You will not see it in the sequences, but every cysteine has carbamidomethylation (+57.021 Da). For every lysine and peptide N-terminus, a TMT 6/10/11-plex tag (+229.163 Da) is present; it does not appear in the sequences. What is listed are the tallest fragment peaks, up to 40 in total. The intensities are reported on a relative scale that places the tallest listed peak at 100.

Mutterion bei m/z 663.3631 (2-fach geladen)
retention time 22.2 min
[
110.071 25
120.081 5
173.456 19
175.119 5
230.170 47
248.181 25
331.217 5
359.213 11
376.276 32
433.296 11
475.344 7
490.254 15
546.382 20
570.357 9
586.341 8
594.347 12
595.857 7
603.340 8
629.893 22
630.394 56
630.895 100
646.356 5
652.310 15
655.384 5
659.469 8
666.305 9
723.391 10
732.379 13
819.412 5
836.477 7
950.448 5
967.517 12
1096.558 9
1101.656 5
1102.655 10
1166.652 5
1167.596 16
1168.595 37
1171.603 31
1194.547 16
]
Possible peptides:
1. EMIESMK [0.99]
Modified residues: only the fixed ones; Chemical formula: C51[13C]8H102N10[15N]2O17S2; Matched intensity: 27%; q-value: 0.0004; Measured neutral mass: 1324.712 Da; Order not fixed by the main ion series: none
Peaks accounted for:
* 230.170 = tag ion
* 376.276 = y(1)
* 490.254 = b(2)
* 732.379 = b(4)
* 967.517 = y(6)
* 594.347 = y(3)
* 359.213 = b(1)
* 723.391 = y(4)
* 603.340 = b(3)
* 836.477 = y(5)
* 819.412 = b(5)
* 950.448 = b(6)
* 331.217 = a(1)

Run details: This sample is of Homo sapiens origin. Sample details: material: sperm from semen; clinical group: normal. The proteins had been digested by trypsin. Setup: Orbitrap Fusion, HCD.